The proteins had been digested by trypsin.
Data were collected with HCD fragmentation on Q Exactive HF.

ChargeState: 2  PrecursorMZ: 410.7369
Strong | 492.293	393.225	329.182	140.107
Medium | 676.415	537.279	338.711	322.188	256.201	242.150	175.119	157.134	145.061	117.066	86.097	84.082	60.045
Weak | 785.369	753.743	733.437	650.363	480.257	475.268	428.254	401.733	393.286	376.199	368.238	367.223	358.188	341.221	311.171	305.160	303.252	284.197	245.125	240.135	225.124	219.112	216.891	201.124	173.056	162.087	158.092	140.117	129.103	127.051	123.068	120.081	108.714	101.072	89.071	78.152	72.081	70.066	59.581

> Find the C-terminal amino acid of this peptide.
The residue is arginine (R).

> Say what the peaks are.
y1+ +R (175.119); y2+ +F (322.188); y3+ +A (393.225); y4+ +V (492.293); y5+ +K[+56.0262] (676.415); y5++ (338.711); y6+ +G (733.437); y6++ (367.223); b2+ +SG (145.061); b3+ +K[+56.0262] (329.182); b4+ +V (428.254); y1-NH3+ (158.092); y2-NH3+ (305.160); y3-NH3+ (376.199); y4-NH3+ (475.268); b2-H2O+ (127.051); b3-H2O+ (311.171); a1+ (60.045); a2+ (117.066); prec-H2O++ (401.733); internal AF (219.112); internal GK[+56.0262] (242.150); internal K[+56.0262]V-CO (256.201); internal K[+56.0262]V (284.197); internal GK[+56.0262]V (341.221); imm. V (72.081); imm. F (120.081)

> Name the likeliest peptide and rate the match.
SGK[+56.0262]VAFR
Confidence in the match: 90%
Could also be: n/a